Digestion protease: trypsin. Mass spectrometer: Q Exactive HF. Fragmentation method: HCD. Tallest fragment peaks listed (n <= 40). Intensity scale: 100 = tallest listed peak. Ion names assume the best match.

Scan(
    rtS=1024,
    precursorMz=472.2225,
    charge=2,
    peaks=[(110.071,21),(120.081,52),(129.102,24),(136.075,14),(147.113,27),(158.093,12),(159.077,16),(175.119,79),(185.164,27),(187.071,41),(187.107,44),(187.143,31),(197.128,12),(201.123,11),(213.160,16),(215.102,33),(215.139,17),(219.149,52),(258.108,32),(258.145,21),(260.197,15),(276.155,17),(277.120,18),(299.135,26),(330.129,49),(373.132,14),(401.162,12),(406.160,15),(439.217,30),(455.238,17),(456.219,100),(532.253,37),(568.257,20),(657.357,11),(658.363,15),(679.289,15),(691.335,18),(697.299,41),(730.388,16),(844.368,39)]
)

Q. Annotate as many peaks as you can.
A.
  147.11 y1
  276.16 y2
  439.22 y3
  568.26 y4
  697.30 y5
  844.37 y6
  129.10 y1-H2O
  258.15 y2-H2O
  679.29 y5-H2O
  219.15 a2
  406.16 internal-FEE
  120.08 immonium F
  136.08 immonium Y

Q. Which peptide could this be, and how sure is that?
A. VFEEYEK
Posterior probability: 0.99
Competing matches: nothing close

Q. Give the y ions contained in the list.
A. y1, y2, y3, y4, y5 and y6.

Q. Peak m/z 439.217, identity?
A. m/z 439.217 is assigned as y3, that is, the last 3 residues (YEK), charge 1+.